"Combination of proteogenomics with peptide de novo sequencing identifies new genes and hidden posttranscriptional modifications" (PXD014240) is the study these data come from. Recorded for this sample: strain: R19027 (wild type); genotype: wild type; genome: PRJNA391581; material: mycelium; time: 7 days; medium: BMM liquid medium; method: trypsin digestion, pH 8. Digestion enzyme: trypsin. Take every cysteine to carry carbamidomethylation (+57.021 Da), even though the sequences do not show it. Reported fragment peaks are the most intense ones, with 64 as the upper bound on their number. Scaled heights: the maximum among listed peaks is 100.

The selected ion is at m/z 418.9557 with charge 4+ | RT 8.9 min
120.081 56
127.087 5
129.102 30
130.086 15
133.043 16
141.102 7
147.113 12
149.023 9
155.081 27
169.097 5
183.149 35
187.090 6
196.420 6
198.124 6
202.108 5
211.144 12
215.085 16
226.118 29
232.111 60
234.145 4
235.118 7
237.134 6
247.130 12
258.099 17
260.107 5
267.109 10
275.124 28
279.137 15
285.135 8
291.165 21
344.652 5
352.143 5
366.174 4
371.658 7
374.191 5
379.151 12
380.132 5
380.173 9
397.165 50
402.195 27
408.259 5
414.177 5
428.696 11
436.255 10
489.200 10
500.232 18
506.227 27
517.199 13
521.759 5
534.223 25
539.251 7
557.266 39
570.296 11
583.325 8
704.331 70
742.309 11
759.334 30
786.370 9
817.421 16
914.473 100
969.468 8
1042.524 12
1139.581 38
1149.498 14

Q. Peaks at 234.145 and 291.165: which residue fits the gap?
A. Subtraction gives 57.020, which matches the residue mass of glycine (G) (57.021).

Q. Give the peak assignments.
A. y1 +K at 147.113 | y2 +S at 234.145 | y3 +G at 291.165 | y5 +HE at 557.266 | y5(2+) at 279.137 | y6 +F at 704.331 | y7 +I at 817.421 | y8 +P at 914.473 | y10 +GA at 1042.524 | y11 +P at 1139.581 | y11(2+) at 570.296 | b2 +CV at 260.107 | b3 +H at 397.165 | b4 +H at 534.223 | b6(2+) +PG at 344.652 | b7 +A at 759.334 | b7(2+) at 380.173 | b8(2+) +P at 428.696 | b9 +I at 969.468 | y1-H2O at 129.102 | y1-NH3 at 130.086 | y4-H2O at 402.195 | y5-H2O at 539.251 | b3-H2O at 379.151 | a1 at 133.043 | a2 at 232.111 | a4 at 506.227 | internal-PG-CO at 127.087 | internal-AP-CO at 141.102 | internal-PG at 155.081 | internal-AP at 169.097 | internal-PI-CO at 183.149 | internal-PI at 211.144 | internal-PGA at 226.118 | internal-HP at 235.118 | internal-VH at 237.134 | internal-HH-CO at 247.130 | internal-HE at 267.109 | internal-HH at 275.124 | internal-FH at 285.135 | internal-VHH at 374.191 | internal-FHE at 414.177 | internal-PGAPI at 436.255 | internal-PGAPIF at 583.325 | imm F at 120.081

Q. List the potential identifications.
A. CVHHPGAPIFHEGSK
Assignment confidence: 0.99

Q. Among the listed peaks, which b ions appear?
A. b2, b3, b4, b6, b7, b8 and b9.

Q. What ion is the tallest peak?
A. mz=914.473; ion=y8; description=the last 8 residues (PIFHEGSK), charge 1+

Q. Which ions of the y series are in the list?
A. y1, y2, y3, y5, y6, y7, y8, y10 and y11.

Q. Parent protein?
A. Diploid state maintenance protein chpA (SMACR_02818, A0A8S8ZYZ9), residues 150 to 164.